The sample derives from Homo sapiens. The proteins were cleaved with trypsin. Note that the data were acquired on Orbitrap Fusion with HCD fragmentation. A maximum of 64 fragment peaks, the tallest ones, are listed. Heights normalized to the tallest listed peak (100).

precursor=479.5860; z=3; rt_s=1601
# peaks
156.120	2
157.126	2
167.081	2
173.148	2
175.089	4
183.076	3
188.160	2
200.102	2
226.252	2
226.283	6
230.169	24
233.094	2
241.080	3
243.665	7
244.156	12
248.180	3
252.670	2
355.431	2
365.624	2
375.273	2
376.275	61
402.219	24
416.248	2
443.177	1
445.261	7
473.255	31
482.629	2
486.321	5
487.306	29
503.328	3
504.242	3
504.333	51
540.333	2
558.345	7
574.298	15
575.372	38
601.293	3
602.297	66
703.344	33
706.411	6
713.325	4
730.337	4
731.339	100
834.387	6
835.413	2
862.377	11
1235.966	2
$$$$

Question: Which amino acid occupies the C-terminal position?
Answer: That is lysine (K).

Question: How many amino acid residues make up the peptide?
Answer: Residue count: 9.

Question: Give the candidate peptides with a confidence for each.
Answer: [TMT6plex]-GDAEEMAQK[TMT6plex]
ID confidence: 0.99
Other possibilities: none close

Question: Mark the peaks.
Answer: 731.339 = b5; 602.297 = b4; 376.275 = y1; 504.333 = y2; 575.372 = y3; 703.344 = a5; 473.255 = b3; 487.306 = y2-NH3; 230.169 = cleaved tag; 402.219 = b2; 574.298 = a4; 244.156 = y2-NH3++; 862.377 = b6; 558.345 = y3-NH3; 445.261 = a3; 834.387 = a6; 706.411 = y4; 486.321 = y2-H2O; 713.325 = b5-H2O; 200.102 = int(AQ); 252.670 = y2++